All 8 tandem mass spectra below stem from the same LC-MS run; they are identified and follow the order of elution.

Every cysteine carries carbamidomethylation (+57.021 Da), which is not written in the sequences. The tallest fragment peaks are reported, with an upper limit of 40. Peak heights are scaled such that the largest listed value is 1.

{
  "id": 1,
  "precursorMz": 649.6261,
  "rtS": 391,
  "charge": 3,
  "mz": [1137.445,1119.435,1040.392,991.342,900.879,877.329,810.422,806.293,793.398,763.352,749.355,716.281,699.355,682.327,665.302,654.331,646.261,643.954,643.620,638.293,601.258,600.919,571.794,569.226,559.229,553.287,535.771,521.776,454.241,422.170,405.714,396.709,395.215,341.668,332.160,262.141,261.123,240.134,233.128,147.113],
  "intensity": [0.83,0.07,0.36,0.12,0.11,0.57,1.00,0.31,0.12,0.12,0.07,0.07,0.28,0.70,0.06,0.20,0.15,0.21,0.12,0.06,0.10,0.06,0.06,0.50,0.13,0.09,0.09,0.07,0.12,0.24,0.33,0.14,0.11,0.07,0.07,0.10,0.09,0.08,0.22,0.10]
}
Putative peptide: RTHTGEKPYACSHCDK (0.99)
Residues the ladder does not order: R1-H3, T4-G5
Annotation: 147.113: y1 +K, 262.141: y2 +D, 422.170: y3 +C, 559.229: y4 +H, 646.261: y5 +S, 806.293: y6 +C, 877.329: y7 +A, 1040.392: y8 +Y, 1137.445: y9 +P, 569.226: y9^2+, 395.215: b3 +RTH, 553.287: b5 +TG, 682.327: b6 +E, 341.668: b6^2+, 810.422: b7 +K, 405.714: b7^2+, 454.241: b8^2+ +P, 535.771: b9^2+ +Y, 763.352: b13^2+, 900.879: b15^2+ +CD, 1119.435: y9-18, 665.302: b6-17, 793.398: b7-17, 396.709: b7-18^2+, 654.331: a6, 643.620: prec-18^3+, 643.954: prec-17^3+, 233.128: internal-PY-28, 261.123: internal-PY, 332.160: internal-PYA, 716.281: internal-PYACSH

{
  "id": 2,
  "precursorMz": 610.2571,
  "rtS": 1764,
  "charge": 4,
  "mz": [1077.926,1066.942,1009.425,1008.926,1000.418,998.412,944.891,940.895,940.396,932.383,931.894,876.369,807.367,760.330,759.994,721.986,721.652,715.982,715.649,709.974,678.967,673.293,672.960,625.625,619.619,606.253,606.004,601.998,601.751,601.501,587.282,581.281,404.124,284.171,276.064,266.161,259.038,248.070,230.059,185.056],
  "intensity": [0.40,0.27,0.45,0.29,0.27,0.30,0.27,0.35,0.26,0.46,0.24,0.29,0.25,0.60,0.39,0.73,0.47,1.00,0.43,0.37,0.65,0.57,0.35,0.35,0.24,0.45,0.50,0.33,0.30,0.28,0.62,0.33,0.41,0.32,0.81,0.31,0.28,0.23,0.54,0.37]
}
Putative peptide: CDQCDYACRQERHMIMHK (0.90)
Residues the ladder does not order: Y6-M16, H17-K18
Annotation: 284.171: y2 +HK, 587.282: y13^3+, 625.625: y14^3+ +D, 678.967: y15^3+ +C, 721.652: y16^3+ +Q, 759.994: y17^3+ +D, 276.064: b2 +CD, 404.124: b3 +Q, 1077.926: b16^2+, 266.161: y2-18, 1009.425: y15-17^2+, 248.070: a2, 606.004: prec-17^4+, 606.253: prec-17^4+ isotope, 721.986: y16^3+ isotope, 760.330: y17^3+ isotope

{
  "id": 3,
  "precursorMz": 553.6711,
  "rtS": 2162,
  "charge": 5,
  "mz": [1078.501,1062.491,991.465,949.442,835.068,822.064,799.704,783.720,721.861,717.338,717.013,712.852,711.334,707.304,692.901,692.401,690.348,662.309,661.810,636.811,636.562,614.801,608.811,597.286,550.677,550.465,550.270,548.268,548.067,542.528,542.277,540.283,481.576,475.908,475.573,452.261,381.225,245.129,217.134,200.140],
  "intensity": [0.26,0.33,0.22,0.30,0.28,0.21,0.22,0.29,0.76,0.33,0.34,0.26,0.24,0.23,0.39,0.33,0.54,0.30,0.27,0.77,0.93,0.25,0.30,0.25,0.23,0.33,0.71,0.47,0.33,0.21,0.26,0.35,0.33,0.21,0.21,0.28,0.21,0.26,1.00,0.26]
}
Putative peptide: PFGNSISRYNGEPEHIERNDAPHK (0.90)
Residues the ladder does not order: P1-F2, G3-N4, S5-I6, S7-G11, P13-E14, I16-D20, P22-K24
Annotation: 381.225: y3 +PHK, 452.261: y4 +A, 540.283: y9^2+, 608.811: y10^2+ +H, 721.861: y12^2+ +PE, 481.576: y12^3+, 717.013: y18^3+, 783.720: y20^3+ +SI, 245.129: b2 +PF, 597.286: b11^2+, 661.810: b12^2+ +E, 949.442: y8-17, 712.852: y12-18^2+, 217.134: a2, 550.270: prec-17^5+, 662.309: b12^2+ isotope

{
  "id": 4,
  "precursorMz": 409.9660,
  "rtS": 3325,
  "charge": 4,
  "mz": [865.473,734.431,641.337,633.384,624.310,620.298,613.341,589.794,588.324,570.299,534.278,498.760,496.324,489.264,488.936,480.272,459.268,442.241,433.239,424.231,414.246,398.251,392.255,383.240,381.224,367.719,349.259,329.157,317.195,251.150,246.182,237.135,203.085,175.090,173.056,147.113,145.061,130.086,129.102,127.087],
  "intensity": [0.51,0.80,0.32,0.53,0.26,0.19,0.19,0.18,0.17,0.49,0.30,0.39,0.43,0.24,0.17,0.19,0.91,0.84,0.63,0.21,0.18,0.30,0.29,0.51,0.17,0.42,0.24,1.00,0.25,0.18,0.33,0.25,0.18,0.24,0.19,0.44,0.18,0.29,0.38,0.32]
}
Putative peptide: [Carbamyl]-ERLQAMMTHLHVK (0.99)
Residues the ladder does not order: none
Annotation: 147.113: y1 +K, 246.182: y2 +V, 383.240: y3 +H, 496.324: y4 +L, 633.384: y5 +H, 317.195: y5^2+, 734.431: y6 +T, 367.719: y6^2+, 865.473: y7 +M, 433.239: y7^2+, 498.760: y8^2+ +M, 534.278: y9^2+ +A, 488.936: y12^3+ +RLQ, 173.056: b1 +[Carbamyl]-E, 329.157: b2 +R, 442.241: b3 +L, 570.299: b4 +Q, 641.337: b5 +A, 129.102: y1-18, 130.086: y1-17, 589.794: y10-17^2+, 424.231: b3-18, 624.310: b5-17, 145.061: a1, 414.246: a3, 613.341: a5, 175.090: internal-AM-28, 203.085: internal-AM, 237.135: internal-HV, 251.150: internal-HL, 398.251: internal-RLQ

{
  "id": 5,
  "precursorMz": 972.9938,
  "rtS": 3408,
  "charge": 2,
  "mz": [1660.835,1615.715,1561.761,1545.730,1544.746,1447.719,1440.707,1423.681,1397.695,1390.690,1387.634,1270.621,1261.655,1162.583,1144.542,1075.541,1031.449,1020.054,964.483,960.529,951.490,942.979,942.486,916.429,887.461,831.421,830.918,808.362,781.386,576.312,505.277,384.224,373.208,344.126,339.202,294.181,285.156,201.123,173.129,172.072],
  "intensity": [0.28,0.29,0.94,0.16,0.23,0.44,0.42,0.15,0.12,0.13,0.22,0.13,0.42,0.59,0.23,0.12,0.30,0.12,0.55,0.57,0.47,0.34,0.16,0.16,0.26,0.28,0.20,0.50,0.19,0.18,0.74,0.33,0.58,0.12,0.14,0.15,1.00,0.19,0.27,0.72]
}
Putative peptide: [Carbamyl]-QLVNGEVSDERVAPNFK (0.99)
Residues the ladder does not order: S8-D9, E10-V12, P14-N15, F16-K17
Annotation: 294.181: y2 +FK, 505.277: y4 +PN, 576.312: y5 +A, 960.529: y8 +ERV, 1162.583: y10 +SD, 1261.655: y11 +V, 1390.690: y12 +E, 1447.719: y13 +G, 1561.761: y14 +N, 781.386: y14^2+, 1660.835: y15 +V, 830.918: y15^2+, 887.461: y16^2+ +L, 172.072: b1 +[Carbamyl]-Q, 285.156: b2 +L, 384.224: b3 +V, 1440.707: b13, 1544.746: y14-17, 1423.681: b13-17, 964.483: prec-17^2+, 831.421: y15^2+ isotope
Probable co-eluting peptide: TVEPMDQLDDEEGLPEK [z=2] - 201.123: b2, 373.208: y3, 916.429: y8, 1031.449: y9, 1144.542: y10, 1615.715: y14

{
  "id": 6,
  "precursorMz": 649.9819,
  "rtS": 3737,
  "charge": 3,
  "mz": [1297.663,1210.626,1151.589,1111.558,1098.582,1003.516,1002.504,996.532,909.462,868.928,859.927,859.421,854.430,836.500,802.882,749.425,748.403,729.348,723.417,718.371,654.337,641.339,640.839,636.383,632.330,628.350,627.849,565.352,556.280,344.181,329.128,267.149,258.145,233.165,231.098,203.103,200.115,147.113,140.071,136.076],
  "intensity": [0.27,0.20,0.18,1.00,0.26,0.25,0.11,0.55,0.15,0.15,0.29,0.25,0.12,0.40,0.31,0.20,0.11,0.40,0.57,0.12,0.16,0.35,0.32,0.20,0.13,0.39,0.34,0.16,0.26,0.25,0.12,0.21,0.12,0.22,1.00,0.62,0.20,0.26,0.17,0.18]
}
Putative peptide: TELFCSVN[Deamidated]CLSAYRVK (0.99)
Residues the ladder does not order: T1-E2, Y13-V15
Annotation: 147.113: y1 +K, 565.352: y4 +YRV, 636.383: y5 +A, 723.417: y6 +S, 836.500: y7 +L, 996.532: y8 +C, 1111.558: y9 +N[Deamidated], 556.280: y9^2+, 1210.626: y10 +V, 1297.663: y11 +S, 729.348: y12^2+ +C, 802.882: y13^2+ +F, 859.421: y14^2+ +L, 231.098: b2 +TE, 344.181: b3 +L, 203.103: a2, 136.076: imm(Y), 859.927: y14^2+ isotope

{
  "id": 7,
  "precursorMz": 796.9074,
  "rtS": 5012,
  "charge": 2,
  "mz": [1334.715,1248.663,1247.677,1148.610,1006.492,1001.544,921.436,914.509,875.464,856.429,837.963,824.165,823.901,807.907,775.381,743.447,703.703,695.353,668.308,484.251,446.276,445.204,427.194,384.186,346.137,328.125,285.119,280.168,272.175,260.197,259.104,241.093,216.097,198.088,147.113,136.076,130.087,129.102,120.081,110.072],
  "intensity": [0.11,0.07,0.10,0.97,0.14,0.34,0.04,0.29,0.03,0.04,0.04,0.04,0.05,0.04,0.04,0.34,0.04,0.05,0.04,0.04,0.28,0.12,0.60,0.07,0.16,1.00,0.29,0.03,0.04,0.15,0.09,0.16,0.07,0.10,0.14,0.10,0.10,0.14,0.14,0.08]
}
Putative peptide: [Carbamyl]-SQSVFSGNPSIWLK (0.99)
Residues the ladder does not order: S1-Q2, G7-N8, P9-I11
Annotation: 147.113: y1 +K, 260.197: y2 +L, 446.276: y3 +W, 743.447: y6 +PSI, 914.509: y8 +GN, 1001.544: y9 +S, 1148.610: y10 +F, 1247.677: y11 +V, 1334.715: y12 +S, 259.104: b2 +[Carbamyl]-SQ, 346.137: b3 +S, 445.204: b4 +V, 129.102: y1-18, 130.087: y1-17, 241.093: b2-18, 328.125: b3-18, 427.194: b4-18, 198.088: internal-QS-18, 216.097: internal-QS, 120.081: imm(F)

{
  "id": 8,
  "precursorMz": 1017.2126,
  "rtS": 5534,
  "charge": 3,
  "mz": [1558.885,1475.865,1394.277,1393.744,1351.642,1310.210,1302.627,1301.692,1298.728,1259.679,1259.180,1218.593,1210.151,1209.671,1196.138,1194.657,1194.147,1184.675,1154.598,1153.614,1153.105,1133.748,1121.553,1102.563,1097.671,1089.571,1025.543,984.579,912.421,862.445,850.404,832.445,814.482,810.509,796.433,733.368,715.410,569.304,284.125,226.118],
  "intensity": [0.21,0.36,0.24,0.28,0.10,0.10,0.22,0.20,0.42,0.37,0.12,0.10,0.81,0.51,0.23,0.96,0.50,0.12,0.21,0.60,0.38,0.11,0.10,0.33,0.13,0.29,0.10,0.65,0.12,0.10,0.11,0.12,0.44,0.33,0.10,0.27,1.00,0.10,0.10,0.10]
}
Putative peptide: FGLNTVLTTDNSDLFINSIGIVPSVREK (0.90)
Residues the ladder does not order: F1-T5, T9-L14, F15-I16, N17-S18, G20-I21, P23-K28
Annotation: 715.410: y6, 814.482: y7 +V, 984.579: y9 +GI, 1097.671: y10 +I, 1298.728: y12 +NS, 1558.885: y14 +FI, 1102.563: y20^2+, 1153.105: y21^2+ +T, 1209.671: y22^2+ +L, 1259.180: y23^2+ +V, 569.304: internal-PSVRE, 1153.614: y21^2+ isotope

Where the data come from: The sample analysed here came from Homo sapiens. Sample details: strain: U2OS; treatment: untreated; time: 0 h; extract: His10-SUMO-2 conjugate purification (denaturing). enzyme=trypsin. The peptide ions were fragmented by HCD.